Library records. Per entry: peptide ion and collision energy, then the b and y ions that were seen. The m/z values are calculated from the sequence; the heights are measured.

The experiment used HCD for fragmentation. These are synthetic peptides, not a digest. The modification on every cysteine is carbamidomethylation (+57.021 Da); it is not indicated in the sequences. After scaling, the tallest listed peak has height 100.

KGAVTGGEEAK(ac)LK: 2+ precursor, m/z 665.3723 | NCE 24
147.113 30 <y1>
186.124 4 <b2>
257.161 7 <b3>
260.197 32 <y2>
356.229 52 <b4>
430.302 12 <y3>
457.277 27 <b5>
501.340 26 <y4>
514.298 6 <b6>
535.777 30 <b11(2+)>
592.320 13 <b12(2+)>
601.325 13 <y12(2+)>
630.382 14 <y5>
700.362 15 <b8>
816.446 21 <y7>
829.405 22 <b9>
873.468 60 <y8>
900.442 13 <b10>
974.515 100 <y9>
1070.548 53 <b11>
1073.584 14 <y10>
1144.621 18 <y11>
1183.632 55 <b12>
1201.642 64 <y12>

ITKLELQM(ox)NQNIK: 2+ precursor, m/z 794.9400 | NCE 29
147.113 34 <y1>
215.139 27 <b2>
260.197 23 <y2>
343.234 39 <b3>
374.240 24 <y3>
456.318 62 <b4>
502.298 10 <y4>
585.361 47 <b5>
608.324 4 <b10(2+)>
616.341 27 <y5>
665.345 16 <b11(2+)>
687.874 100 <y11(2+)>
698.445 29 <b6>
721.887 5 <b12(2+)>
738.398 54 <y12(2+)>
826.503 14 <b7>
891.435 50 <y7>
1004.519 60 <y8>
1133.562 93 <y9>
1246.646 80 <y10>
1329.683 9 <b11>
1374.741 13 <y11>
1442.767 5 <b12>

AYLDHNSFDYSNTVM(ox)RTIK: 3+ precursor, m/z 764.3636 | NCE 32
147.113 55 <y1>
235.108 83 <b2>
260.197 15 <y2>
348.192 5 <b3>
361.245 7 <y3>
382.228 5 <y6(2+)>
401.180 3 <b7(2+)>
432.752 8 <y7(2+)>
463.219 5 <b4>
489.774 8 <y8(2+)>
517.346 18 <y4>
532.228 17 <b9(2+)>
533.290 12 <y9(2+)>
600.278 32 <b5>
613.759 3 <b10(2+)>
614.821 23 <y10(2+)>
664.381 38 <y5>
714.321 27 <b6>
763.449 28 <y6>
789.385 18 <y13(2+)>
801.353 22 <b7>
846.406 22 <y14(2+)>
864.497 23 <y7>
914.936 28 <y15(2+)>
948.421 15 <b8>
972.449 27 <y16(2+)>
978.540 27 <y8>
1016.447 5 <b17(2+)>
1028.991 13 <y17(2+)>
1063.448 100 <b9>
1065.572 17 <y9>
1226.511 18 <b10>
1228.635 7 <y10>
1313.543 12 <b11>
1343.662 10 <y11>

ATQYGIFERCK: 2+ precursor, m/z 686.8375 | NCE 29
147.113 4 <y1>
173.092 11 <b2>
301.151 22 <b3>
307.143 6 <y2>
455.234 7 <y7(2+)>
463.245 16 <y3>
464.214 6 <b4>
521.235 8 <b5>
536.766 15 <y8(2+)>
592.287 70 <y4>
600.795 34 <y9(2+)>
613.785 1 <b10(2+)>
634.320 5 <b6>
651.319 30 <y10(2+)>
739.356 61 <y5>
852.440 21 <y6>
909.461 100 <y7>
1066.532 4 <b9>
1072.524 80 <y8>
1200.583 15 <y9>
1226.562 1 <b10>

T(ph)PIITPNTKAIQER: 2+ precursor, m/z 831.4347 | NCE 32
175.119 11 <y1>
279.074 3 <b2>
304.162 5 <y2>
392.158 10 <b3>
432.220 4 <y3>
505.242 2 <b4>
528.793 25 <y9(2+)>
545.304 3 <y4>
579.317 20 <y10(2+)>
616.341 8 <y5>
635.859 21 <y11(2+)>
692.401 9 <y12(2+)>
740.928 52 <y13(2+)>
744.436 5 <y6>
845.484 3 <y7>
959.527 4 <y8>
1056.580 100 <y9>
1157.627 74 <y10>
1270.711 76 <y11>
1383.795 7 <y12>
1480.848 2 <y13>

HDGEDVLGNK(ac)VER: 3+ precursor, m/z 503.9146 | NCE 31
175.119 11 <y1>
253.093 9 <b2>
287.171 3 <y4(2+)>
304.162 14 <y2>
310.115 1 <b3>
344.193 2 <y5(2+)>
372.704 3 <y6(2+)>
403.230 21 <y3>
429.246 5 <y7(2+)>
439.157 7 <b4>
554.184 56 <b5>
573.336 14 <y4>
653.253 81 <b6>
687.378 19 <y5>
744.400 100 <y6>
766.337 7 <b7>
823.358 3 <b8>
857.484 17 <y7>
937.401 2 <b9>
1107.506 1 <b10>

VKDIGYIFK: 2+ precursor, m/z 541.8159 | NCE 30
147.113 11 <y1>
228.171 13 <b2>
294.181 17 <y2>
343.198 10 <b3>
407.265 8 <y3>
456.282 2 <b4>
492.282 52 <y8(2+)>
513.303 1 <b5>
570.329 4 <y4>
627.350 20 <y5>
676.366 4 <b6>
740.434 22 <y6>
789.451 5 <b7>
855.461 100 <y7>
936.519 3 <b8>
983.556 10 <y8>